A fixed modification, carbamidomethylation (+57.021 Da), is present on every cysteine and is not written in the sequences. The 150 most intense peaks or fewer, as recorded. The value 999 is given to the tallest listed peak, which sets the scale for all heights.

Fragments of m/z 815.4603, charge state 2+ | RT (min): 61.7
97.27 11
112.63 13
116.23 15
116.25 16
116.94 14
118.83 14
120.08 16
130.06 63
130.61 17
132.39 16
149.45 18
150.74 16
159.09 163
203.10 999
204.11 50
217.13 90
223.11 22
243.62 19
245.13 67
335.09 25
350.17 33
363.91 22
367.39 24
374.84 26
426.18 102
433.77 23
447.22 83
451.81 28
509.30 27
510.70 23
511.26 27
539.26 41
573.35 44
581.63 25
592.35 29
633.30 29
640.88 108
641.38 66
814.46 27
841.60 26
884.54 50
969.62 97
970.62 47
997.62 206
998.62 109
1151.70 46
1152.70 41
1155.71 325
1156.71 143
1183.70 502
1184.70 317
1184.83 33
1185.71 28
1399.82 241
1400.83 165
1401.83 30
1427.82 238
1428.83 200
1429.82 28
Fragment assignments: y2 +PS = 203.10, y3 +F = 350.17, y4 +P = 447.22, y5 +W = 633.30, b5 = 573.35, b8 +PIT = 884.54, b9 +L = 997.62, b10 +W = 1183.70, b10++ = 592.35, b11++ +P = 640.88, b12 +F = 1427.82, b8-H2O++ = 433.77, a9 = 969.62, a10 = 1155.71, a12 = 1399.82, int PF-CO = 217.13, int PF = 245.13, imm(F) = 120.08, imm(W) = 159.09, y2 iso1 = 204.11, b11++ iso1 = 641.38, a9 iso1 = 970.62, b9 iso1 = 998.62, a10 iso1 = 1156.71, b10 iso1 = 1184.70, b10 iso2 = 1185.71, a12 iso1 = 1400.83, a12 iso2 = 1401.83, b12 iso1 = 1428.83, b12 iso2 = 1429.82
Leading candidate: VGLFRPITLWPFPS
Confidence in the match: 90%
Other contenders: none
Modifications: none
Molecular formula: C82H120N18O17
Mass error: -1.1 ppm
Explained intensity: 85%
Cleavages seen: 6 of 13

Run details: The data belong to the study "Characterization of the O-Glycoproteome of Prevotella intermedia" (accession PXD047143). Species of origin: Prevotella intermedia ATCC 25611 = DSM 20706. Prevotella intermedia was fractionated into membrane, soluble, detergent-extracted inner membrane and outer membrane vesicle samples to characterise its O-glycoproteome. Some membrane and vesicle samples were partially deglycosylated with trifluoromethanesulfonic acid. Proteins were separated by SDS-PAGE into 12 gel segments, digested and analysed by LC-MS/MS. Sample details: strain: ATCC 25611. The peptides result from digestion with trypsin. Tandem mass spectra were obtained on Orbitrap Fusion Lumos.